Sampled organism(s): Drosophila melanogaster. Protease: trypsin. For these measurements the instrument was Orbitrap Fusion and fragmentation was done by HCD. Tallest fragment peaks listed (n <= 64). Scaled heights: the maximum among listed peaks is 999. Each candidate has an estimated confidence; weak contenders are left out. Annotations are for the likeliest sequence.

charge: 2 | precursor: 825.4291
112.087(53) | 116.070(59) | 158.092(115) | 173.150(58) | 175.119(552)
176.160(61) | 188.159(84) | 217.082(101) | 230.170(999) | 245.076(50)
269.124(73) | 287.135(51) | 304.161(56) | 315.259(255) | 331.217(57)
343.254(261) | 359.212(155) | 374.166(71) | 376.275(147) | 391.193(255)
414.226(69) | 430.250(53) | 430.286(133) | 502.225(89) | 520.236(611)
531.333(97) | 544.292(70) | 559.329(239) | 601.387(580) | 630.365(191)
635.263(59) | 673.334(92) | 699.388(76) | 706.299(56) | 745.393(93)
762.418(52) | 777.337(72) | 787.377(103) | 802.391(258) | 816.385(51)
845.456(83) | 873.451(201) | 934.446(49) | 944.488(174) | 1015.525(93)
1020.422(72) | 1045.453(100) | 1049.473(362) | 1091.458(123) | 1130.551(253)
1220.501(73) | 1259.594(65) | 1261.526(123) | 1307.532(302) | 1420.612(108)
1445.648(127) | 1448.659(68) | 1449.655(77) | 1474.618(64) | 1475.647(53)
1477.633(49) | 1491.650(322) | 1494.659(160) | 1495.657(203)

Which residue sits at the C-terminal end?
It is lysine (K).

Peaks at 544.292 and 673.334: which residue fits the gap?
gap=129.042; residue=glutamate (E); residue mass=129.043

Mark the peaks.
376.275: y1, 601.387: y3, 359.212: b1, 430.250: b2, 544.292: b3, 673.334: b4, 787.377: b5, 934.446: b6, 1049.473: b7, 699.388: y4-17, 331.217: a1, 230.170: intact tag

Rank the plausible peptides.
[TMT6plex]-EANENFDPQK[TMT6plex]
Confidence: 0.99